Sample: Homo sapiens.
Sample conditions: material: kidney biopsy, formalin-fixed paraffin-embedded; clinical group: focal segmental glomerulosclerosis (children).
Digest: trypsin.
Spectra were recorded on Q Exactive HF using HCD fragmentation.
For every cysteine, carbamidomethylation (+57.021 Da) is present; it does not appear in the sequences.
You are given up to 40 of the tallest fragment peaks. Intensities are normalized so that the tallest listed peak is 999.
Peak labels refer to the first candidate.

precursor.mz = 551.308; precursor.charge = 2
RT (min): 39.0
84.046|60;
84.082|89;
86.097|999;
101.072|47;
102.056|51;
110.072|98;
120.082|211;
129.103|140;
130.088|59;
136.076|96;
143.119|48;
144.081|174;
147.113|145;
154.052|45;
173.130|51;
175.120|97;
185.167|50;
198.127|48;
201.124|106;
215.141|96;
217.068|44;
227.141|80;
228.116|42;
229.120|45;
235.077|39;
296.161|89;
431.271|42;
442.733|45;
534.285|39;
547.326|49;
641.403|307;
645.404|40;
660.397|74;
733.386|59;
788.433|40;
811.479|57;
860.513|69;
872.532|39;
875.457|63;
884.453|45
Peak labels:
84.082: immonium K-NH3
86.097: immonium L/I
129.103: y1-H2O
130.088: y1-NH3
147.113: y1
173.130: LS-CO internal
201.124: LS internal
227.141: b2
235.077: SM[Oxidation] internal
296.161: b3-H2O
641.403: y6
788.433: y7
875.457: y8
Possible peptides:
1. [Acetyl]-ALSM[Oxidation]PLNGLK	highly likely, 90%
Mods: acetylation on the N-terminus and oxidation on M4; Molecular formula: C48H84N12O15S; Calculated mass: 1100.5900 Da; Explained intensity: 55%; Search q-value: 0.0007; Source protein: Chloride intracellular channel protein 4 (CLIC4, Q9Y696); Residues: 2-11; Taxon: Homo sapiens